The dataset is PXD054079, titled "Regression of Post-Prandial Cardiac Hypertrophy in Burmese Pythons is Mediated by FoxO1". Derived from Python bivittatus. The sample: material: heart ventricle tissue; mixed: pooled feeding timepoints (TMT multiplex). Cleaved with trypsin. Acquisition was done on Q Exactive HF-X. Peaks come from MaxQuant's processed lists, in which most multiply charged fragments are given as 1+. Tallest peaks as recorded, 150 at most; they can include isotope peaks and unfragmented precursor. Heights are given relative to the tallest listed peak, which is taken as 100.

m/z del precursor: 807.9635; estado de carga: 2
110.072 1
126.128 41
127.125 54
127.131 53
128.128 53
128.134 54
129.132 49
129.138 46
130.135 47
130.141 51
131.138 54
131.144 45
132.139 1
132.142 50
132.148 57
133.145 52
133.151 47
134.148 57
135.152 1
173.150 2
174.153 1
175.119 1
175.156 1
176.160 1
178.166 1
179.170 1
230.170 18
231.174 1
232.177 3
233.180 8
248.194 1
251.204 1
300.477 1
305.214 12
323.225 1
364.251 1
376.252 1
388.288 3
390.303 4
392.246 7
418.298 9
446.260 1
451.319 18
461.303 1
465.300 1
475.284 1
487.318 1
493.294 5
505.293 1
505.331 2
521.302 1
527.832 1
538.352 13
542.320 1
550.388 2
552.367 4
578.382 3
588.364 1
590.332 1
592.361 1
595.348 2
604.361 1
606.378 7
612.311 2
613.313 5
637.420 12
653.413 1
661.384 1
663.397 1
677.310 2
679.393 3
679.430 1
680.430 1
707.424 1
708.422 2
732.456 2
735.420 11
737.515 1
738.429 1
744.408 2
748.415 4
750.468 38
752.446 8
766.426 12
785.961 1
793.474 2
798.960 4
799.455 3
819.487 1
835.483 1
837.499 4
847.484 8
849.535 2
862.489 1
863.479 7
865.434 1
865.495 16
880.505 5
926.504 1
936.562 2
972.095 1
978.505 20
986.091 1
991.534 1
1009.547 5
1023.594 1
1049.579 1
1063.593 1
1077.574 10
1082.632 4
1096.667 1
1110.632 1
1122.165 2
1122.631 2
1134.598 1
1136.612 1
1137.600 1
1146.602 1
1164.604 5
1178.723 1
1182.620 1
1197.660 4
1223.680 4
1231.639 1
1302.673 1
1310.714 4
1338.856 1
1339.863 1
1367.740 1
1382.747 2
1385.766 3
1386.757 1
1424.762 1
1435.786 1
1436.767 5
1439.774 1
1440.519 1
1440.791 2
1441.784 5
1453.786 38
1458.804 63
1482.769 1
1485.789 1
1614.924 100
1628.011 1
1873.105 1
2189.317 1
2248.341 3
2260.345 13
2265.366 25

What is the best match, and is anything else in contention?
(tmtpro)-STLEQDVSK(tmtpro), secure

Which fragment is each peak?
126.128 [reporter], 127.125 [reporter], 127.131 [reporter], 128.128 [reporter], 128.134 [reporter], 129.132 [reporter], 129.138 [reporter], 130.135 [reporter], 130.141 [reporter], 131.138 [reporter], 131.144 [reporter], 132.139 [reporter], 132.142 [reporter], 132.148 [reporter], 133.145 [reporter], 133.151 [reporter], 134.148 [reporter], 135.152 [reporter], 305.214 [intact tag], 364.251 [a1], 392.246 [b1], 451.319 [y1], 465.300 [a2], 475.284 [b2-H2O], 493.294 [b2], 538.352 [y2], 578.382 [a3], 588.364 [b3-H2O], 606.378 [b3], 637.420 [y3], 707.424 [a4], 735.420 [b4], 752.446 [y4], 798.960 [prec-H2O^2], 799.455 [prec-H2O^2 isotope], 835.483 [a5], 862.489 [y5-H2O], 863.479 [b5], 880.505 [y5], 978.505 [b6], 991.534 [y6-H2O], 1009.547 [y6], 1049.579 [a7], 1077.574 [b7], 1122.631 [y7], 1136.612 [a8], 1146.602 [b8-H2O], 1164.604 [b8], 1223.680 [y8], 1614.924 [prec]

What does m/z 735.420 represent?
Assignment for m/z 735.420: b4, i.e. the first 4 residues (STLE), charge 1+.

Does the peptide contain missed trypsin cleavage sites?
Missed sites: 0.

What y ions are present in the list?
y1, y2, y3, y4, y5, y6, y7 and y8.

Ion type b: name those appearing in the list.
b1, b2, b3, b4, b5, b6, b7 and b8.